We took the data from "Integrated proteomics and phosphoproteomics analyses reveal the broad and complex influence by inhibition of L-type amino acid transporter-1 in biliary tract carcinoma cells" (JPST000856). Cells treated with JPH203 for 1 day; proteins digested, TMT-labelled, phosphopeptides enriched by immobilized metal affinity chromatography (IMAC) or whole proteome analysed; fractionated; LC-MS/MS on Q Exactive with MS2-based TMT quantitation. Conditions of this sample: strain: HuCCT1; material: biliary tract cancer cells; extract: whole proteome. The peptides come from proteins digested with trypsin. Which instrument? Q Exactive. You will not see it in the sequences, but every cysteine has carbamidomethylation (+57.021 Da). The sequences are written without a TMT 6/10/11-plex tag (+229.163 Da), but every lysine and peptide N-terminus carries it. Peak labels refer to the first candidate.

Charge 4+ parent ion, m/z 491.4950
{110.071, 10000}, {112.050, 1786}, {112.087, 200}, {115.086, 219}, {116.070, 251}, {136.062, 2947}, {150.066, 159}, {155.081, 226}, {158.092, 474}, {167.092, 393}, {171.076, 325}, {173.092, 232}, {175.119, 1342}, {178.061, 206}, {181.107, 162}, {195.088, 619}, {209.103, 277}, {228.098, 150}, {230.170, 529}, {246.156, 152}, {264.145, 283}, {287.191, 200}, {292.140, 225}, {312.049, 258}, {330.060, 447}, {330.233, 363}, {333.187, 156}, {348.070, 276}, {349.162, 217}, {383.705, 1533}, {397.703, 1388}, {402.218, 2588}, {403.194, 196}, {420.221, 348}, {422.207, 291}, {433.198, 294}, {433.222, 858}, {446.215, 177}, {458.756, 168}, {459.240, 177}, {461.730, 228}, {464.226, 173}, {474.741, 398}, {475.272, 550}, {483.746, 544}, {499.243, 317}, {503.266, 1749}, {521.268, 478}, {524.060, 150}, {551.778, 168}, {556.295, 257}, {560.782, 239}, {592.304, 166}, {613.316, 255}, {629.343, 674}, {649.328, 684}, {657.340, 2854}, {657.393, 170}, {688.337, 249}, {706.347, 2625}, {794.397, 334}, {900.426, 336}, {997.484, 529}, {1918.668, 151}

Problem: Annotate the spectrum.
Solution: imm(H) = 110.071; b5 = 657.340; y8 = 706.347; b2 = 402.218; b3 = 503.266; b6^2 = 397.703; y1 = 175.119; b7^2 = 433.222; y7 = 649.328; a5 = 629.343; internal-GH = 195.088; a3 = 475.272; b8^2 = 483.746; cleaved tag = 230.170; y11 = 997.484; y5 = 521.268; y1-NH3 = 158.092; b8-H2O^2 = 474.741; internal-GH-CO = 167.092; y4 = 420.221; y10 = 900.426; b6 = 794.397; y11^2 = 499.243; y9^2 = 422.207; internal-HA = 209.103; y8-H2O = 688.337; b10^2 = 560.782; internal-AT = 173.092; internal-PG = 155.081; internal-PGH = 292.140; internal-PGHG = 349.162; imm(R-NH3) = 112.087; b1 = 287.191; y4-NH3 = 403.194; internal-PGHAT = 464.226; b10-H2O^2 = 551.778; y6 = 592.304; internal-HA-CO = 181.107; y3 = 333.187; y2 = 246.156

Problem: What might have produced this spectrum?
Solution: GDTPGHATPGHGGATSSAR, 0.99